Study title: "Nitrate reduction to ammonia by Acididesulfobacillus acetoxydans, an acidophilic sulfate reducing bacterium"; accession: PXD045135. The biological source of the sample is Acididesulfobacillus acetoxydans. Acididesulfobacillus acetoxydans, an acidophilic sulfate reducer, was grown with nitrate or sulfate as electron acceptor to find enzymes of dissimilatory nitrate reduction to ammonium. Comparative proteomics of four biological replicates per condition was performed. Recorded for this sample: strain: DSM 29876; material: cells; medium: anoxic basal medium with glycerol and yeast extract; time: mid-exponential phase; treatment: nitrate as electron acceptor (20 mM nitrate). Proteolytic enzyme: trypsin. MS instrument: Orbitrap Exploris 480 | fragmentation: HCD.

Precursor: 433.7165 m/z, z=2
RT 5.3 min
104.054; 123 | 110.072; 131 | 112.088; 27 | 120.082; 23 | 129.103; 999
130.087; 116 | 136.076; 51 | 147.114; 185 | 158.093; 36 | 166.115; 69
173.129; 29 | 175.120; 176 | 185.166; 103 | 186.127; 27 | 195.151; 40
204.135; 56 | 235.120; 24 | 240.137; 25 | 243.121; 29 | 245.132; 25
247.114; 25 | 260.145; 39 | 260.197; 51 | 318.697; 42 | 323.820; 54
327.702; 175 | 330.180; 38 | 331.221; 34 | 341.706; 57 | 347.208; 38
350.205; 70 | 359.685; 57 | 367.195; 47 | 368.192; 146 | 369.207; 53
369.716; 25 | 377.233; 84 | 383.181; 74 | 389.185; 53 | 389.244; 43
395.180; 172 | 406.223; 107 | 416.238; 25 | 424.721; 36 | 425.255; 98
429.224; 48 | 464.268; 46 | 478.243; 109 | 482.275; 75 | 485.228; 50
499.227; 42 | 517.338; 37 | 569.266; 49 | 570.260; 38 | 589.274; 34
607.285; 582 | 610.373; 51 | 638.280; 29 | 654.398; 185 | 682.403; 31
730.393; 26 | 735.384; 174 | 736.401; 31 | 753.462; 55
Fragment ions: 104.054 is imm M, 112.088 is imm R-NH3, 158.093 is y1-NH3, 175.120 is y1, 243.121 is b2-NH3, 260.145 is b2, 330.180 is y3-NH3, 347.208 is y3, 359.685 is y6-NH3++, 368.192 is y6++, 389.185 is b3, 478.243 is y4, 589.274 is y5-H2O, 607.285 is y5, 735.384 is y6
Candidates, best first:
1) MKEMTAR: almost certain
Molecular formula: C34H63N11O11S2
Calculated monoisotopic mass: 865.4150 Da
Precursor mass error: +4.0 ppm
From protein: Uroporphyrinogen decarboxylase (DEACI_1975, A0A8S0W7Z3)
Protein's organism: Acididesulfobacillus acetoxydans
Residues whose order the peaks leave open: T5-A6